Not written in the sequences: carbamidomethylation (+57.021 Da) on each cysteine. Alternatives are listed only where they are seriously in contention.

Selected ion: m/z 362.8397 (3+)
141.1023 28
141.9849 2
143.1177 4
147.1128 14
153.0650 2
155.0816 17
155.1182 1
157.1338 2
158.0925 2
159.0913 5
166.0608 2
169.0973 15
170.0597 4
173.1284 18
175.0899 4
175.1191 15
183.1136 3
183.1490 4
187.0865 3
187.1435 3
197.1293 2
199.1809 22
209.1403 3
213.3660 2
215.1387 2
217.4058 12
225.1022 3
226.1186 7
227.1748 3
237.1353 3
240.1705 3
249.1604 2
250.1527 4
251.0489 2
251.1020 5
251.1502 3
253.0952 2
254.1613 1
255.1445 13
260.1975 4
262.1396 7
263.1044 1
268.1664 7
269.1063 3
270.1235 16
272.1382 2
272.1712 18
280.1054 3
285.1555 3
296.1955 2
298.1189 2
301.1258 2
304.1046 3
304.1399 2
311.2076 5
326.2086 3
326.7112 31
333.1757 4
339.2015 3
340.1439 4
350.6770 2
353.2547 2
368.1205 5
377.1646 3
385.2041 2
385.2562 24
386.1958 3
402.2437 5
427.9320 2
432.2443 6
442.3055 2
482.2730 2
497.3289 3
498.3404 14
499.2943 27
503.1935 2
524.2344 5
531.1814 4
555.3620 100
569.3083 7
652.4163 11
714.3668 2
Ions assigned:
147.11,y1
333.18,y3
432.24,y4
569.31,y5
285.16,y5^2
350.68,y6^2
386.20,y7^2
298.12,b2-H2O
159.09,imm W
Possible identities:
1) EWAMHVGEK 90%
Modified residues: none
Molecular formula: C48H71N13O14S
Calculated mass: 1085.4964 Da
Explained intensity: 8%
Backbone bonds with an ion: 6 of 8
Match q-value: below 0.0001
Source protein: Catechol O-methyltransferase (COMT, A7MBI7)
Organism: Bos taurus
Observed mass: 1085.497 Da
Order not fixed by the main ion series: E1-W2, G7-E8

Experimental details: Species sampled: Bos taurus. Conditions of this sample: material: anterior pituitary; time: 21 weeks of age. Digestion was done with trypsin. Run on Q Exactive HF, fragmented with HCD.